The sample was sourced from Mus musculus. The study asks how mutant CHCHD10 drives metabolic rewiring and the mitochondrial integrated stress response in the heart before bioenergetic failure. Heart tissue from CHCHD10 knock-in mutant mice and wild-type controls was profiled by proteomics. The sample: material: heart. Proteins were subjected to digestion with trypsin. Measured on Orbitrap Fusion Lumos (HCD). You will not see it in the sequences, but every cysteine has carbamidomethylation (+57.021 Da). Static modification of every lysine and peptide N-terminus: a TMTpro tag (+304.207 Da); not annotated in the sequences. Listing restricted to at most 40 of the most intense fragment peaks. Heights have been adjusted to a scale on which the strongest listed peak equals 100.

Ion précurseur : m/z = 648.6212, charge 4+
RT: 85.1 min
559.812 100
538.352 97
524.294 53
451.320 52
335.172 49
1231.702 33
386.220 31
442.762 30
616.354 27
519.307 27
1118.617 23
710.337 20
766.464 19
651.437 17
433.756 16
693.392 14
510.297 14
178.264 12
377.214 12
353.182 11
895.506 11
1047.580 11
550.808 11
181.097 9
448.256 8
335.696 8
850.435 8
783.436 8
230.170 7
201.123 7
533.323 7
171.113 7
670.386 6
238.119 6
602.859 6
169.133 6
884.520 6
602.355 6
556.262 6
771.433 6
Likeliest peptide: LDHTLYALPGPTIEDLSK [confident]
Elemental formula: C106[13C]14H193N23[15N]4O35 | Calculated monoisotopic mass: 2590.4503 Da | Matched intensity: 78% | Bond coverage: 13 of 17 | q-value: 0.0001 | From protein: Heat shock protein beta-3 (Hspb3, Q9QZ57) | Measured neutral mass: 2590.456 Da
Peaks accounted for:
* 201.12 = internal LS
* 335.70 = b3++
* 353.18 = internal PGPT
* 377.21 = b4-H2O++
* 386.22 = b4++
* 433.76 = b5-H2O++
* 442.76 = b5++
* 448.26 = y5++
* 451.32 = y1
* 524.29 = b6++
* 533.32 = b2
* 538.35 = y2
* 550.81 = b7-H2O++
* 556.26 = internal PTIED
* 559.81 = b7++
* 616.35 = b8++
* 651.44 = y3
* 670.39 = b3
* 693.39 = b10++
* 766.46 = y4
* 771.43 = b4
* 783.44 = b12-H2O++
* 884.52 = b5
* 895.51 = y5
* 1047.58 = b6
* 1118.62 = b7
* 1231.70 = b8